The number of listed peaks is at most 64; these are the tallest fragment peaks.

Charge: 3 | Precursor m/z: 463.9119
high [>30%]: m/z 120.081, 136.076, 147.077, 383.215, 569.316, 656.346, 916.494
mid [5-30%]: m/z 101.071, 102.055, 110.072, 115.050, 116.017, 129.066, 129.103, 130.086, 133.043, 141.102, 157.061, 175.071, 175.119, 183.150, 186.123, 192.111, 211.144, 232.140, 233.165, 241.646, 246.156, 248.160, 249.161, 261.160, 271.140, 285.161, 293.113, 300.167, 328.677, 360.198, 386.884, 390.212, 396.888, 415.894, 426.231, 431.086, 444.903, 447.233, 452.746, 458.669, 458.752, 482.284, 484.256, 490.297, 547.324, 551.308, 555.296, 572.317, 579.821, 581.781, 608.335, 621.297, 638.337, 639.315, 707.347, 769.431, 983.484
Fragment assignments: 110.07 (Imm-H), 120.08 (Imm-F), 147.08 (a2), 157.06 (b2-H2O), 175.07 (b2), 175.12 (y1), 192.11 (y3 2+), 233.17 (internal FI-CO), 241.65 (y4 2+), 246.16 (y2), 261.16 (internal FI), 285.16 (y5 2+), 300.17 (internal GK[+114.0429]), 328.68 (y6 2+), 383.22 (y3), 386.88 (y9 3+), 390.21 (internal K[+114.0429]F), 447.23 (internal GK[+114.0429]F), 458.75 (y8 2+), 482.28 (y4), 551.31 (y5-H2O), 569.32 (y5), 579.82 (y9 2+), 608.34 (y10 2+), 621.30 (b5), 638.34 (y6-H2O), 639.32 (y6-NH3), 656.35 (y6), 769.43 (y7), 916.49 (y8)
Top candidate: SSGK[+114.0429]FISSVHAR
Estimated confidence: 99%
Modified residues: a diglycine remnant of ubiquitin on K4
Chemical formula: C59H96N20O19
Monoisotopic mass: 1388.7161 Da
Share of listed intensity explained: 60%
Protein's organism: Mus musculus

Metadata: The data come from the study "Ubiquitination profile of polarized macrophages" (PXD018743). Biological source: Mus musculus. Sample conditions: material: macrophages; treatment: vehicle (PBS); extract: K-ε-GG ubiquitin remnant peptide enrichment. The digesting enzyme was trypsin. Peptides were fragmented with HCD and the spectra were recorded on Q Exactive.